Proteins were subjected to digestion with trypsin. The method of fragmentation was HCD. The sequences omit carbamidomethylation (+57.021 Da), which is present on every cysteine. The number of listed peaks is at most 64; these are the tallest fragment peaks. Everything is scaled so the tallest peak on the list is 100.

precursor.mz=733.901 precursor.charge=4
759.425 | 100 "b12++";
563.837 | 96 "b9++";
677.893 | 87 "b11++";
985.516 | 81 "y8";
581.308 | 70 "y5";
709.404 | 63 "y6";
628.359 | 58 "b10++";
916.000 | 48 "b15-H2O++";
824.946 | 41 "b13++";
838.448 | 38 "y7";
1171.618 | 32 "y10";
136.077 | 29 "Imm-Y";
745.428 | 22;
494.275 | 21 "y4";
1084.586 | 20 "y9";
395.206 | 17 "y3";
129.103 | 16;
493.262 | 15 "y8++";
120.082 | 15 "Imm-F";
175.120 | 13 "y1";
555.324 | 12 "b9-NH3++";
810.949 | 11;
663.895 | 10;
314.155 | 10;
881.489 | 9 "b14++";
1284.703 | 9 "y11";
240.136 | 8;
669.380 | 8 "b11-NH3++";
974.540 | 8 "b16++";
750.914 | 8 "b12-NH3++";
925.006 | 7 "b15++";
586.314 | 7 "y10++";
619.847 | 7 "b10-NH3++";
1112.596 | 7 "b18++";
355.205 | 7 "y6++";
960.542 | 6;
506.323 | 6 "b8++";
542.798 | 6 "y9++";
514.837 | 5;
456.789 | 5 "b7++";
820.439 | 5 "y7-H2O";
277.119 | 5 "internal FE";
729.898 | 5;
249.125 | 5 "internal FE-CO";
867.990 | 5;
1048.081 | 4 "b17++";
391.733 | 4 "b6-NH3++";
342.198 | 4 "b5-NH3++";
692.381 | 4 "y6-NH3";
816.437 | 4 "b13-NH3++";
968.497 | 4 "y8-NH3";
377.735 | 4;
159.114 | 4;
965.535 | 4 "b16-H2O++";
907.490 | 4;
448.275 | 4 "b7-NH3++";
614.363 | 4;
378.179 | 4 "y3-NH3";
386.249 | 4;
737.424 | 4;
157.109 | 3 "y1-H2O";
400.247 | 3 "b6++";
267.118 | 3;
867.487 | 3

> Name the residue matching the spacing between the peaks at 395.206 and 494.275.
The separation is 99.069, consistent with valine (V) at residue mass 99.068.

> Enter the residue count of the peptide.
Number of residues: 24.

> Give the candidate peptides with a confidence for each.
- RHRLHVIVDEVYMLSVFEKSVGYR (prob. 99%)

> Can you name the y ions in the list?
y1, y3, y4, y5, y6, y7, y8, y9, y10 and y11.

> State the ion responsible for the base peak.
The ion at m/z 759.425 is b12++, corresponding to the first 12 residues (RHRLHVIVDEVY), charge 2+.

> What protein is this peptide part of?
1-aminocyclopropane-1-carboxylate synthase-like protein 1 (ACCS, Q96QU6), residues 278 to 301.

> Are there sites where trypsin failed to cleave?
The missed-cleavage count is 3, with no cut after R1, R3 and K19.